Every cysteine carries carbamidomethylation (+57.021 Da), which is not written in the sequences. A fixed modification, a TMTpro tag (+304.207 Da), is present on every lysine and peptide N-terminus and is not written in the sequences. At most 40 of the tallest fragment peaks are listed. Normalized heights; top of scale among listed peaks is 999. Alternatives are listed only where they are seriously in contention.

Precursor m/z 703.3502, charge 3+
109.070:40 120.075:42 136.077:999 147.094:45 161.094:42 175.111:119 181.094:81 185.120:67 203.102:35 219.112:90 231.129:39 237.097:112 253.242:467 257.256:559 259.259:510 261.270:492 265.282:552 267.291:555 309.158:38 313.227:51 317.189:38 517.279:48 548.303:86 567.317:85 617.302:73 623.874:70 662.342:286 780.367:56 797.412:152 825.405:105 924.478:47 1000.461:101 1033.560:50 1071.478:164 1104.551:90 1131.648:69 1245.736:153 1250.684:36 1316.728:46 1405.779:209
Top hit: ENNYVIAGYYQANER (0.99)
Calculated monoisotopic mass: 2107.0295 Da; Mass error: -0.4 ppm; Intensity explained: 31%; Bond coverage: 8 of 14; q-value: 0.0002; Order not shown by the fragments: E1-N2, G8-Y9, Q11-R15
Peak identities: 136.077 -> imm Y, 309.158 -> y5++, 548.303 -> b2, 617.302 -> y5, 662.342 -> b3, 780.367 -> y6, 797.412 -> a4, 825.405 -> b4, 924.478 -> b5, 1000.461 -> y8, 1071.478 -> y9

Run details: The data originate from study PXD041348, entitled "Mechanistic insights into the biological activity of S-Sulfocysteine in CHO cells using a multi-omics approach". Species: Cricetulus griseus. Experimental condition: run type: fraction series; strain: CHO-K1 GS; material: cells; extract: tryptic peptides, high pH reversed-phase fraction; fraction: fraction 2. Digestion protease: trypsin. The data come from timsTOF Pro.